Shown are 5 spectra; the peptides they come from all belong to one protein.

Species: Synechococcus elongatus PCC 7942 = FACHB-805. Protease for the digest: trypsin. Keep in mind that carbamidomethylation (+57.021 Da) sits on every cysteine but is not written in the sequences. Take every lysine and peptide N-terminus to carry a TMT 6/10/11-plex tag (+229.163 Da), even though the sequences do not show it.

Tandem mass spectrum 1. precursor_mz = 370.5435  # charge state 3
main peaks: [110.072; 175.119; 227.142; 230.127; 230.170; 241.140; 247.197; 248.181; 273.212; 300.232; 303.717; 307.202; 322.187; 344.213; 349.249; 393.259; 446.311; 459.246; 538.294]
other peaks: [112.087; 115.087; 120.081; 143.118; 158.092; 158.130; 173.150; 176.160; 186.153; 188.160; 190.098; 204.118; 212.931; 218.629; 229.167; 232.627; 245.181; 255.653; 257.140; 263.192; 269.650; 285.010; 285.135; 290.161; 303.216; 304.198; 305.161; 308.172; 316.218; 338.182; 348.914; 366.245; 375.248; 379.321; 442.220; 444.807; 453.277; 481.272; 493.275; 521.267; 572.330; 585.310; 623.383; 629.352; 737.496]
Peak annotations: 175.119 = y1; 322.187 = y2; 459.246 = y3; 230.127 = y3++; 572.330 = y4; 629.352 = y5; 344.213 = b1; 481.272 = b2; 241.140 = b2++; 538.294 = b3; 269.650 = b3++; 158.092 = y1-NH3; 305.161 = y2-NH3; 442.220 = y3-NH3; 232.627 = b2-NH3++; 521.267 = b3-NH3; 316.218 = a1; 453.277 = a2; 308.172 = int HGI; 110.072 = imm(H); 112.087 = imm(R-NH3); 120.081 = imm(F); 230.170 = tag ion
Candidate: NHGIHFR
Certainty: confident, 99%

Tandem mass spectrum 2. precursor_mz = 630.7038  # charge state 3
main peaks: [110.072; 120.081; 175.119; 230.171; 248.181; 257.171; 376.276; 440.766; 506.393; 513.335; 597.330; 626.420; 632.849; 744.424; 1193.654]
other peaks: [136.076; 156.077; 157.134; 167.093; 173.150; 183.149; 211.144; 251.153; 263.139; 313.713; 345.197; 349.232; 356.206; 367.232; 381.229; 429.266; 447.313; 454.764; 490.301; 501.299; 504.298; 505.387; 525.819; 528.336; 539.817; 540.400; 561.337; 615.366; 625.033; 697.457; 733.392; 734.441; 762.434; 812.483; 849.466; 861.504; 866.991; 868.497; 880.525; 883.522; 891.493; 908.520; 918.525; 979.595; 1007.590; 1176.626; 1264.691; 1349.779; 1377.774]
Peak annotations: 376.276 = y1; 513.335 = y2; 257.171 = y2++; 626.420 = y3; 313.713 = y3++; 697.457 = y4; 349.232 = y4++; 812.483 = y5; 883.522 = y6; 345.197 = b1; 501.299 = b2; 251.153 = b2++; 381.229 = b4++; 908.520 = b5; 454.764 = b5++; 1007.590 = b6; 504.298 = b6++; 539.817 = b7++; 1193.654 = b8; 597.330 = b8++; 1264.691 = b9; 632.849 = b9++; 1377.774 = b10; 744.424 = b4-NH3; 891.493 = b5-NH3; 1176.626 = b8-NH3; 880.525 = a5; 979.595 = a6; 1349.779 = a10; 625.033 = prec-NH3+++; 110.072 = imm(H); 120.081 = imm(F); 230.171 = tag ion
Candidate: DRFLFVADAIHK
Certainty: confident, 99%

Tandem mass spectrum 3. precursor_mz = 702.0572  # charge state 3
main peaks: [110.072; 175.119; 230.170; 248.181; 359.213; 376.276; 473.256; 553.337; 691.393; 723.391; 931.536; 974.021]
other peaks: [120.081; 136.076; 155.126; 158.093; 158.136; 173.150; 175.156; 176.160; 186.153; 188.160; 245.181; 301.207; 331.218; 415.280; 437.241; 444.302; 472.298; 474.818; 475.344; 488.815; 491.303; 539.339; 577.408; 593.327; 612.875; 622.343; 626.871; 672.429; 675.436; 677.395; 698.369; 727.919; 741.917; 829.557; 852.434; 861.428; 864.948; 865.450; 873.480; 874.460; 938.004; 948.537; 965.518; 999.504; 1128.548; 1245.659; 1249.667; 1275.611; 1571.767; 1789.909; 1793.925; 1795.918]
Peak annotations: 376.276 = y1; 491.303 = y2; 622.343 = y3; 723.391 = y4; 852.434 = y5; 999.504 = y6; 1128.548 = y7; 1275.611 = y8; 873.480 = y10++; 359.213 = b1; 472.298 = b2; 829.557 = b3; 415.280 = b3++; 488.815 = b4++; 553.337 = b5++; 626.871 = b6++; 691.393 = b7++; 741.917 = b8++; 864.948 = b10++; 331.218 = a1; 444.302 = a2; 120.081 = imm(F); 230.170 = tag ion; 865.450 = b10++ 13C
Candidate: EIKFEFETMDK
Certainty: confident, 99%

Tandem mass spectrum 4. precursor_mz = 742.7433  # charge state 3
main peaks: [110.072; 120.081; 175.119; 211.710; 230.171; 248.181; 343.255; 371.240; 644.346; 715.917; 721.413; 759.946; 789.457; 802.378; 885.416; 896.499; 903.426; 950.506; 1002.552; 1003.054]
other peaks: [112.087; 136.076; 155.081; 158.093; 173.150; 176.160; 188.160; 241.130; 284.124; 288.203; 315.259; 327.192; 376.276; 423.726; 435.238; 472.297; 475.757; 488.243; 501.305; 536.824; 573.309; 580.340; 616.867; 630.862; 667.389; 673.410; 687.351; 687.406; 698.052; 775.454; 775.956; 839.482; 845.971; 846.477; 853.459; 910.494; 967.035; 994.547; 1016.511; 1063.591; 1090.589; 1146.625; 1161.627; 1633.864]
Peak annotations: 175.119 = y1; 435.238 = y3; 343.255 = b1; 472.297 = b2; 644.346 = b4; 501.305 = b5++; 536.824 = b6++; 580.340 = b7++; 630.862 = b8++; 687.406 = b9++; 715.917 = b10++; 789.457 = b11++; 896.499 = b13++; 158.093 = y1-NH3; 371.240 = y3-CH4SO; 1090.589 = y10-CH4SO; 1161.627 = y11-CH4SO; 315.259 = a1; 721.413 = prec-CH4SO+++; 112.087 = imm(R-NH3); 120.081 = imm(F); 230.171 = tag ion
Candidate: LEGDKASTLGFVDLM[+15.9949]R
Certainty: confident, 99%

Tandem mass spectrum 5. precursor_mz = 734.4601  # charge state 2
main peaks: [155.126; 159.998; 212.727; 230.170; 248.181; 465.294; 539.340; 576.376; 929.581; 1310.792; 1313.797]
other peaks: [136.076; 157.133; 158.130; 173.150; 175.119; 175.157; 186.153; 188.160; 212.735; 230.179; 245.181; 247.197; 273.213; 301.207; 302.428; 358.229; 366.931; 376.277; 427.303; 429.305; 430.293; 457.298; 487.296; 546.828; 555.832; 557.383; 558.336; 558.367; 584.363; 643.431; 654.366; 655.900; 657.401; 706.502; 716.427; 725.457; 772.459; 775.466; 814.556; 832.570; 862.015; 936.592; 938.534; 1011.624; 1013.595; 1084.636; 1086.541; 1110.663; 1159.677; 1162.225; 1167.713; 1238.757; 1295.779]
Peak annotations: 376.277 = y1; 539.340 = y2; 654.366 = y3; 1011.624 = y4; 1167.713 = y6; 584.363 = y6++; 301.207 = b1; 358.229 = b2; 457.298 = b3; 814.556 = b4; 929.581 = b5; 465.294 = b5++; 546.828 = b6++; 273.213 = a1; 429.305 = a3; 725.457 = prec-H2O++; 136.076 = imm(Y); 230.170 = tag ion
Candidate: AGVKDYK
Certainty: confident, 99%

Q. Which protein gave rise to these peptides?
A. Ribulose bisphosphate carboxylase large chain (cbbL, Q31NB3).

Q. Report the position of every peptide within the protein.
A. AGVKDYK (12-18), DRFLFVADAIHK (213-224), NHGIHFR (303-309), LEGDKASTLGFVDLMR (332-347), EIKFEFETMDK (461-471).

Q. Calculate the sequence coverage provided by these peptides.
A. Coverage by residue: 53 of 472 (11%).